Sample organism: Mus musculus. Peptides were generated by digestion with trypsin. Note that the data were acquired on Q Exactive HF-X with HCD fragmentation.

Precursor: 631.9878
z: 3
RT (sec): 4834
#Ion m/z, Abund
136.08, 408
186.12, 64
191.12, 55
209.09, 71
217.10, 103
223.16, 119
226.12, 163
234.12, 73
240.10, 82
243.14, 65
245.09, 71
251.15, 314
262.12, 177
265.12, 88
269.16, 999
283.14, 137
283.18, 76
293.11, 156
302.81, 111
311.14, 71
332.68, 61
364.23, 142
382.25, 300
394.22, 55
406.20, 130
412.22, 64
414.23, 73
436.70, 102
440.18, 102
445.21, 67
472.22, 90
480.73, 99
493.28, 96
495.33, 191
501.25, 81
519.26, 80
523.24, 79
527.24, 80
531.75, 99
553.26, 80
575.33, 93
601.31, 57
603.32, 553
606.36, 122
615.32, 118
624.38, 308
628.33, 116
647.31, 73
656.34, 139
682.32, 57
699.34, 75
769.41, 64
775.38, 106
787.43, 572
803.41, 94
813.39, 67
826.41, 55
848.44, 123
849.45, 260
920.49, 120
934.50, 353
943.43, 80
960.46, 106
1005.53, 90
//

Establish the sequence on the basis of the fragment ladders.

Given a precursor m/z of 631.9878 and a charge of 3+, the neutral mass equals 1892.942 Da.

y ladder, read from the C-terminal end, beginning with water plus a proton (19.018):
y2 269.16: +250.14 = possibly H + L/I
y3 382.25: +113.09 = L/I
y4 495.33: +113.08 = L/I
y5 624.38: +129.05 = E
y6 787.43: +163.05 = Y
y7 934.50: +147.07 = F
y8 1005.53: +71.03 = A
Delta mass, final y ion to intact peptide (MH+): 888.42 = an unresolved gap

b ladder, starting at 1.007 for a proton, read from the N-terminus:
b2 262.12: +261.11 = possibly F + N
b4 519.26: +257.14 = possibly E + K, or R + T
b5 647.31: +128.05 = Q
b6 775.38: +128.07 = Q
b8 960.46: +185.08 = possibly A + N, or G + Q

The complement of y 1005.53 lies 114.05 from b 775.38: N

Partial sequence: [gap 261.11][gap 257.14]QQNAFYELL[gap 250.14]. Each L may be isoleucine.

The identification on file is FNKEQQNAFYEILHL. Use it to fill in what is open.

261.11 Da is FN, whose residues add up to 261.111.
257.14 Da is KE, whose residues add up to 257.138.
250.14 Da is HL, whose residues add up to 250.143.
Whole peptide: calculated 1892.942 Da, measured 1892.942.

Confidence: high
Peak annotations:
136.08 imm. Y
234.12 a2
243.14 int(NK)
245.09 b2-17
251.15 y2-18
262.12 b2
265.12 int(YE-28)
269.16 y2
283.14 int(FY-28)
293.11 int(YE)
311.14 int(FY)
364.23 y3-18
382.25 y3
394.22 y6^2+
406.20 int(YEI)
436.70 b7-17^2+
440.18 int(FYE)
445.21 b7^2+
472.22 b8-17^2+
480.73 b8^2+
493.28 int(EILH)
495.33 y4
501.25 b4-18
519.26 b4
553.26 int(FYEI)
606.36 y5-18
615.32 y10-18^2+
624.38 y5
647.31 b5
769.41 y6-18
775.38 b6
787.43 y6
813.39 b13^2+
934.50 y7
943.43 b8-17
960.46 b8
1005.53 y8